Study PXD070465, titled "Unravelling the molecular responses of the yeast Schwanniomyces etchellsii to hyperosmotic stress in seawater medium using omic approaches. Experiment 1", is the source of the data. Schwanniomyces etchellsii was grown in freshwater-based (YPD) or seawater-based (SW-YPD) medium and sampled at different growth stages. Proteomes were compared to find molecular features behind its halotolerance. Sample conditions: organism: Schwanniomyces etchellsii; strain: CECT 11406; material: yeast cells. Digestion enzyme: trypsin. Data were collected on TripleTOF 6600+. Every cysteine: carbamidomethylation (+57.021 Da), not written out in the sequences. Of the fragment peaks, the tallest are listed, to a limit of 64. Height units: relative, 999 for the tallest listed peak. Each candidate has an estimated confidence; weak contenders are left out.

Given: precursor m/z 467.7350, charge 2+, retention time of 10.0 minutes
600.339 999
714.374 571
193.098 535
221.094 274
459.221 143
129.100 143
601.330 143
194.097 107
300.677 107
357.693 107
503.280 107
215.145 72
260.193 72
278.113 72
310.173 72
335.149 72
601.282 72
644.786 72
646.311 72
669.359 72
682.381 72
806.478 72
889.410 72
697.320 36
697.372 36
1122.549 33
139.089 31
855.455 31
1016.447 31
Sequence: GYNPENLK
Assignment confidence: 0.98
Runners-up: none found
Modifications: none; Elemental formula: C41H63N11O14; Calculated mass: 933.4556 Da; Backbone bonds with an ion: 4 of 7; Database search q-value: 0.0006; Neutral mass: 933.455 Da
Peak identities:
* 193.098 = a2
* 221.094 = b2
* 260.193 = y2
* 278.113 = internal YN
* 300.677 = y5^2
* 357.693 = y6^2
* 459.221 = parent-NH3^2
* 503.280 = y4
* 600.339 = y5
* 714.374 = y6